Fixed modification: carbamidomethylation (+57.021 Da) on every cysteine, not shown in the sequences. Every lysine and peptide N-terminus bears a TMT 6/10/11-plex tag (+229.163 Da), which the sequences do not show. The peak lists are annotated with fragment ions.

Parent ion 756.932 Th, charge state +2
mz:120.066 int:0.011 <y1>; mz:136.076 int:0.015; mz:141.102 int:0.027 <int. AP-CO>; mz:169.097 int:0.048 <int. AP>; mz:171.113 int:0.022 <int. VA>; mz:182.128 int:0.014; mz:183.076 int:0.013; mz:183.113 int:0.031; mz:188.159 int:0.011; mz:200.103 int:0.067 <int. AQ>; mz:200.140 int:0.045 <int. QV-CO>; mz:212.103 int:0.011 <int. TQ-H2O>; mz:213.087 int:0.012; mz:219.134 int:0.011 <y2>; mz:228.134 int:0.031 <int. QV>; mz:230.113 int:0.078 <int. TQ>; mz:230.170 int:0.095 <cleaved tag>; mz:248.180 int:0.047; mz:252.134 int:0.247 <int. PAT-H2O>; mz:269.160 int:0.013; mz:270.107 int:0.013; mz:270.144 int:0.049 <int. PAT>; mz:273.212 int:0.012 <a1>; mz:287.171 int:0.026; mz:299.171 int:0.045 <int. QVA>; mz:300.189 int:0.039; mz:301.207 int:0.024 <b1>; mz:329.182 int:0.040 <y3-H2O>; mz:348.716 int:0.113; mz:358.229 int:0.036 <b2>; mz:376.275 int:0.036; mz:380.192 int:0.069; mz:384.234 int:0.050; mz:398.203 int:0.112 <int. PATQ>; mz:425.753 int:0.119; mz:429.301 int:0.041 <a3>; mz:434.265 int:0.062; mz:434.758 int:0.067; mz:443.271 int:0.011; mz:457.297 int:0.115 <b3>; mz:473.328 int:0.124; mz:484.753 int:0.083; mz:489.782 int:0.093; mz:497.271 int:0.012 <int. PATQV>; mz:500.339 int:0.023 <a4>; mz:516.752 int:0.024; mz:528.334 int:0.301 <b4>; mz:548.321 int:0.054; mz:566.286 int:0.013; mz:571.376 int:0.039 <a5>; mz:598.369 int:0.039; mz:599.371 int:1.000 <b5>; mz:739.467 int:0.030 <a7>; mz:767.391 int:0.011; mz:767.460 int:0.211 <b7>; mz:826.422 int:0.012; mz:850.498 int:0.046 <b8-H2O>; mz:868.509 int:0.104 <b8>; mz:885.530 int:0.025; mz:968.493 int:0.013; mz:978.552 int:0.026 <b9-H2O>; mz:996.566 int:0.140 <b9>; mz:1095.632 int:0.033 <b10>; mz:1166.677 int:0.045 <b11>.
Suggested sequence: AGVAAPATQVAQVT (0.99)
Mods: only the fixed ones; Formula: C63[13C]4H114N17[15N]O21; Share of listed intensity explained: 72%; Cleavages seen: 12 of 13; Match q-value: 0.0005; Protein's organism: Homo sapiens; Neutral mass: 1511.849 Da; Cleavage: one end was not made by the enzyme

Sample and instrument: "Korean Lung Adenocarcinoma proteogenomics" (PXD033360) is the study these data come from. The biological source of the sample is Homo sapiens. The sample: material: lung tissue; clinical group: never-smoker lung adenocarcinoma without EGFR or ALK alteration; extract: tryptic peptides, high-pH reversed-phase fraction, global proteome; fraction: 12. The peptides come from proteins digested with trypsin. MS instrument: Q Exactive | fragmentation: HCD.